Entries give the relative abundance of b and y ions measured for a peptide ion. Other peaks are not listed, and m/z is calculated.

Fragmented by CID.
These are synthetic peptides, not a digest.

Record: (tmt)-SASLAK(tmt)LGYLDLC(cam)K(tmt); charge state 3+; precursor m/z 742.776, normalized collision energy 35
317.202	30	b1
376.276	90	y1
388.239	30	b2
475.271	50	b3
508.829	200	b6²⁺
536.306	120	y2
565.371	180	b7²⁺
588.355	60	b4
593.882	230	b8²⁺
649.390	450	y3
659.393	70	b5
675.413	280	b9²⁺
731.955	70	b10²⁺
764.417	160	y4
784.468	40	y9²⁺
789.469	999	b11²⁺
819.986	90	y10²⁺
846.011	120	b12²⁺
876.528	30	y11²⁺
877.501	140	y5
920.044	60	y12²⁺
926.026	70	b13²⁺
955.563	90	y13²⁺
1016.650	20	b6
1040.565	60	y6
1097.586	130	y7
1129.734	20	b7
1210.670	70	y8
1349.819	10	b9
1577.930	20	b11

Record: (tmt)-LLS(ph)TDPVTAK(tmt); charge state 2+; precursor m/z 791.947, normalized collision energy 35
343.254	50	b1
376.276	80	y1
447.313	40	y2
456.338	60	b2
548.361	70	y3
724.384	40	b4
744.482	999	y5
839.411	340	b5
859.509	60	y6
960.556	140	y7
1035.532	30	b7
1127.555	30	y8
1240.639	10	y9

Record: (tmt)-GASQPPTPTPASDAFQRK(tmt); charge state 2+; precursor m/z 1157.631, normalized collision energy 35
358.229	40	b2
376.276	30	y1
445.261	130	b3
573.319	529	b4
660.435	10	y3
670.372	20	b5
723.899	30	y11²⁺
807.504	20	y4
822.949	50	y13²⁺
868.473	120	b7
871.475	809	y14²⁺
878.541	669	y5
969.997	50	b17²⁺
979.021	210	y16²⁺
993.568	30	y6
1014.539	40	y17²⁺
1066.573	50	b9
1080.600	220	y7
1234.663	40	b11
1248.690	210	y9
1321.695	20	b12
1436.722	390	b13
1446.790	350	y11
1507.759	20	b14
1547.838	30	y12
1644.891	140	y13
1654.827	10	b15
1741.943	999	y14
1782.886	20	b16
1938.987	70	b17
1957.034	30	y16

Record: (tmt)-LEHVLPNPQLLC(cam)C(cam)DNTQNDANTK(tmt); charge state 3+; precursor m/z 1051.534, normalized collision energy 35
343.254	20	b1
376.276	120	y1
472.297	80	b2
477.323	150	y2
516.806	70	b7²⁺
560.793	20	y8²⁺
565.332	40	b8²⁺
591.366	180	y3
609.356	150	b3
617.815	20	y9²⁺
629.361	350	b9²⁺
662.403	320	y4
685.903	649	b10²⁺
708.424	360	b4
742.445	300	b11²⁺
777.430	260	y5
821.508	999	b5
822.461	519	b12²⁺
835.359	90	y12²⁺
891.473	470	y6
891.901	180	y13²⁺
902.476	60	b13²⁺
918.561	30	b6
948.443	30	y14²⁺
959.989	549	b14²⁺
1017.011	260	b15²⁺
1019.532	350	y7
1032.604	480	b7
1060.999	50	y16²⁺
1067.535	70	b16²⁺
1118.020	50	y17²⁺
1120.580	110	y8
1131.564	310	b17²⁺
1166.547	579	y18²⁺
1188.586	200	b18²⁺
1223.089	210	y19²⁺
1234.623	220	y9
1246.099	450	b19²⁺
1257.715	80	b9
1272.623	60	y20²⁺
1281.618	250	b20²⁺
1338.639	230	b21²⁺
1341.152	20	y21²⁺
1349.649	140	y10
1370.799	120	b10
1389.163	210	b22²⁺
1405.674	10	y22²⁺
1483.883	170	b11
1509.680	180	y11
1643.914	20	b12
1669.711	230	y12
1782.795	120	y13
1895.879	20	y14

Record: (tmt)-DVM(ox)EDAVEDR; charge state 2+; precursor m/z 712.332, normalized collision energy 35
290.146	260	y2
295.151	10	y5²⁺
345.197	120	b1
417.185	20	y7²⁺
419.188	20	y3
444.266	80	b2
490.703	20	y8²⁺
518.257	40	y4
540.237	30	y9²⁺
589.294	999	y5
591.301	100	b3
720.344	70	b4
833.364	50	y7
835.370	569	b5
906.408	60	b6
980.399	170	y8
1005.476	120	b7
1079.467	100	y9
1134.519	350	b8
1249.546	320	b9

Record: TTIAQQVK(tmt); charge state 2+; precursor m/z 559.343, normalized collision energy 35
203.103	50	b2
316.187	90	b3
366.234	70	y4²⁺
376.276	999	y1
387.224	80	b4
401.753	80	y5²⁺
458.295	330	y6²⁺
475.344	539	y2
508.819	90	y7²⁺
515.282	340	b5
603.403	410	y3
643.341	170	b6
731.461	190	y4
742.409	230	b7
802.498	230	y5
915.582	30	y6